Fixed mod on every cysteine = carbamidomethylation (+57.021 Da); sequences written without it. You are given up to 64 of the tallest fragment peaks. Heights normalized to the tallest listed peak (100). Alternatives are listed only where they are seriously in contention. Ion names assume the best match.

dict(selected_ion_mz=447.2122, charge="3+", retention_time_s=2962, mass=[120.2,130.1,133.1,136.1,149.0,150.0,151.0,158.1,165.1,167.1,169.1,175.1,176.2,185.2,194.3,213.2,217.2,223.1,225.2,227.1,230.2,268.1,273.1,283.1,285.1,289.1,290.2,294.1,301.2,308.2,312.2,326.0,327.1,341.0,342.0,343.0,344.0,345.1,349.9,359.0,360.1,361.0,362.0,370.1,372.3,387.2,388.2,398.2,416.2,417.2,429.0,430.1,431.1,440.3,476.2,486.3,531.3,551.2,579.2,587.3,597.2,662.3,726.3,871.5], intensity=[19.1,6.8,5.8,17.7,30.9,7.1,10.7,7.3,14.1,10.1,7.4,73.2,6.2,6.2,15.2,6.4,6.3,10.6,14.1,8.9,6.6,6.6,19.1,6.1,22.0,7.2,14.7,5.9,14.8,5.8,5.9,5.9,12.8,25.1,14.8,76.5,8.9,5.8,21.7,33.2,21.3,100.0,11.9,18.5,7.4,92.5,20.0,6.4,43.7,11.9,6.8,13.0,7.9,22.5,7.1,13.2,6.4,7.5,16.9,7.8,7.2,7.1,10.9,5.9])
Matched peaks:
| m/z | ion |
|---|---|
| 120.2 | imm(F) |
| 136.1 | imm(Y) |
| 158.1 | y1-NH3 |
| 175.1 | y1 |
| 194.3 | y3^2+ |
| 273.1 | y2-NH3 |
| 290.2 | y2 |
| 370.1 | y3-NH3 |
| 387.2 | y3 |
| 398.2 | b3-H2O |
| 416.2 | b3 |
| 417.2 | b3 isotope |
| 486.3 | y4 |
| 531.3 | y8^2+ |
| 551.2 | a4 |
| 579.2 | b4 |
| 726.3 | b5 |
Best match: MFHYFQVPDR
Probability: 99%
PTMs: none | Elemental formula: C63H86N16O15S | Monoisotopic mass: 1338.6179 Da | Cleavages seen: 8 of 9 | From protein: N-acetyl-D-glucosamine kinase (NAGK, Q9UJ70) | Residues: 188-197 | Specificity: one end was not made by the enzyme | Order not fixed by the main ion series: M1-F2

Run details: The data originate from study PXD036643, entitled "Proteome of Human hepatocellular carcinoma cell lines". Source species: Homo sapiens. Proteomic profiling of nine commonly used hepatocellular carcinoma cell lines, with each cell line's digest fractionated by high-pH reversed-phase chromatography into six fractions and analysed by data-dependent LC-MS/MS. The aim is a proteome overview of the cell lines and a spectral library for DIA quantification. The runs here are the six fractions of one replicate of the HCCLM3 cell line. Conditions of this sample: run type: fraction series; strain: HCCLM3; material: cultured cells; health: hepatocellular carcinoma; medium: DMEM with 10% fetal bovine serum; extract: whole-cell lysate tryptic peptides, high-pH reversed-phase fractionated; fraction: 6. Digested with trypsin. These are HCD spectra acquired on Q Exactive HF. Low-resolution MS/MS; allow 0.5 m/z on fragment masses.